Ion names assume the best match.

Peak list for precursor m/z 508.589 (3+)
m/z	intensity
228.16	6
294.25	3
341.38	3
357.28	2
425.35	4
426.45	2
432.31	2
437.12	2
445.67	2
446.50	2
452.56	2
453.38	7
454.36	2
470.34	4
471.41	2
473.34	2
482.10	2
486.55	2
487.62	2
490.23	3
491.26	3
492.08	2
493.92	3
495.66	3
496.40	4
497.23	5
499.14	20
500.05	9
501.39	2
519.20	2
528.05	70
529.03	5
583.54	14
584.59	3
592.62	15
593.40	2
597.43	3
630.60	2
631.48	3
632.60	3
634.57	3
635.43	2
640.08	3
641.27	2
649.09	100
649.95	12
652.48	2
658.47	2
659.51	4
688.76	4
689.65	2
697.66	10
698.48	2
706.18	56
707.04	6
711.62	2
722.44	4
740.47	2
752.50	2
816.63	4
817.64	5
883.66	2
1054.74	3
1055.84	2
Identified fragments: 649.09 (y11^2); 528.05 (y9^2); 706.18 (y12^2); 499.14 (b9^2); 592.62 (y10^2); 583.54 (y10-H2O^2); 453.38 (b4-NH3); 228.16 (b2); 659.51 (y5); 470.34 (b4); 1054.74 (y9); 341.38 (b3); 1055.84 (y9 13C); 454.36 (b4-NH3 13C)
Putative IDs:
  INLEPGQLMEHDK - 99%
Molecular formula: C65H106N18O22S
Calculated monoisotopic mass: 1522.7450 Da
Matched intensity: 67%
Bond coverage: 6 of 12
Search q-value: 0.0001
Residues whose order the peaks leave open: P5-L8, E10-K13

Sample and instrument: In terms of species, the sample is from Selaginella moellendorffii. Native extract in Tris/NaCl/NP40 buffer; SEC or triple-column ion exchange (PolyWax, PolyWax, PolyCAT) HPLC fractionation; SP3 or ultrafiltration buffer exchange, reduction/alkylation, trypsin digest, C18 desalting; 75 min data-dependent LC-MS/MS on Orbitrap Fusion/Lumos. Experimental condition: run type: fraction series; material: green tissue; extract: native protein extract, size exclusion chromatography; fraction: SEC fraction 26. The protease used was trypsin. MS used: Orbitrap Fusion Lumos. MS2 resolution: low (0.5 m/z tolerance).